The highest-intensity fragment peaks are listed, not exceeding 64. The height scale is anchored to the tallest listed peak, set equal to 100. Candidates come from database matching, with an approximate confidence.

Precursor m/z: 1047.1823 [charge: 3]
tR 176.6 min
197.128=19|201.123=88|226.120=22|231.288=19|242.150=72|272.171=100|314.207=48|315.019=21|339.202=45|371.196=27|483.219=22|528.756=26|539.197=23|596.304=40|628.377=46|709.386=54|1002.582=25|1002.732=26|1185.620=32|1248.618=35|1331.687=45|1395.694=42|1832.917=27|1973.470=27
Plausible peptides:
* SLLQVTVENAM[Oxidation]EADQVFSTLM[Oxidation]GDKVEPR | weak
Identified fragments: {"b2": 201.123, "y2": 272.171, "b3": 314.207, "y5": 628.377, "y11": 1248.618, "y12-CH4SO": 1331.687, "y12": 1395.694}

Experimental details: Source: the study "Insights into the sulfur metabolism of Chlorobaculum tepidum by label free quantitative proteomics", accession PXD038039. Source species: Chlorobaculum tepidum TLS. The sample: material: whole cell lysate; time: 40 hours post incubation. Proteins were cut into peptides with trypsin. Precursors were fragmented using HCD.